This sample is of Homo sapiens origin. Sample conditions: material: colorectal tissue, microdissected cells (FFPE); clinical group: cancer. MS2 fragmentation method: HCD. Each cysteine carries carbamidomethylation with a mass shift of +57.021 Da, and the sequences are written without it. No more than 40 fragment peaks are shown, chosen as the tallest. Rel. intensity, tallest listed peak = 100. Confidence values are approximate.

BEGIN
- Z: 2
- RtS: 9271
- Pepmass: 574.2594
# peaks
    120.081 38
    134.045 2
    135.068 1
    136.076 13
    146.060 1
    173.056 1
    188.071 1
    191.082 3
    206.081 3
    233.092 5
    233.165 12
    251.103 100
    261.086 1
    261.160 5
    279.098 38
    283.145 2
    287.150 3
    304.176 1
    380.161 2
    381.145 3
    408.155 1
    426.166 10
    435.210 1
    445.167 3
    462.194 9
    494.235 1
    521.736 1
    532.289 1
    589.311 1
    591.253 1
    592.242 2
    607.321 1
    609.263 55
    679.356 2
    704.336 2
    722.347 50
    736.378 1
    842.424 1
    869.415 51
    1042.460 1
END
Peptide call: DYFLFRDGD 99%
Mods: none; Molecular formula: C53H70N12O17; Theoretical neutral mass: 1146.4982 Da; Error: +5.3 ppm; Protein: 10 kDa heat shock protein, mitochondrial (HSPE1, P61604); Taxon: Homo sapiens; Order not shown by the fragments: D1-Y2, D7-G8
Ion assignments:
a2 251.103
y5 609.263
y7 869.415
y6 722.347
immonium F 120.081
b2 279.098
immonium Y 136.076
int. FL-CO 233.165
b3 426.166
y4 462.194
int. FL 261.160
y4-NH3 445.167
y1 134.045
y5-NH3 592.242
y6-H2O 704.336
int. FR 304.176
y7 2+ 435.210
y2-H2O 173.056
y5-H2O 591.253
b2-H2O 261.086
b6 842.424
b3-H2O 408.155
int. LFRD 532.289